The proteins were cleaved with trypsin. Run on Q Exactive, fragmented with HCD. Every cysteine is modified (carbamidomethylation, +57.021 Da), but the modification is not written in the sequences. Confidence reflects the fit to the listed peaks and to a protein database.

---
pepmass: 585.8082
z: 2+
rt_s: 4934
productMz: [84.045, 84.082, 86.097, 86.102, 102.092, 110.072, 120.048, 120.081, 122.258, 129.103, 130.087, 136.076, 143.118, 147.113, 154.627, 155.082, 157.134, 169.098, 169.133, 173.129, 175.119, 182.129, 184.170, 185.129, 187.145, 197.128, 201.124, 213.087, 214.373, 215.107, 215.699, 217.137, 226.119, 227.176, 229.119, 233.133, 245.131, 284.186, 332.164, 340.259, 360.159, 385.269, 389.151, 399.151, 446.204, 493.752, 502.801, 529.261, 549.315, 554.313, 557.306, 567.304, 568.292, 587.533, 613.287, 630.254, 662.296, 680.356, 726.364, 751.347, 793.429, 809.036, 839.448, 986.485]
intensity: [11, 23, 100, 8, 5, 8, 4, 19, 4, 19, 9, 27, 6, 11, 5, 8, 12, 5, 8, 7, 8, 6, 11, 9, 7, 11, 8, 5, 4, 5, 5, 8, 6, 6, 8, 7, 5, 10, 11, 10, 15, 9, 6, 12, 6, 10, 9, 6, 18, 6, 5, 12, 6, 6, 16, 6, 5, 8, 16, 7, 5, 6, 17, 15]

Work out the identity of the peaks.
147.11 [y1 +K], 613.29 [y5], 726.36 [y6 +L], 839.45 [y7 +L], 986.49 [y8 +M[+15.9949]], 493.75 [y8²⁺], 529.26 [y9²⁺ +A], 185.13 [b2 +IA], 332.16 [b3 +M[+15.9949]], 129.10 [y1-H2O], 130.09 [y1-NH3], 157.13 [a2], 84.08 [imm. K-NH3], 86.10 [imm. L/I], 136.08 [imm. Y]

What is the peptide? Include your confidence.
1. IAM[+15.9949]LLSDYTK	99%

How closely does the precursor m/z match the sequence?
m/z calculated: 585.8074. Resulting error: +1.4 ppm.

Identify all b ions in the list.
b2 and b3.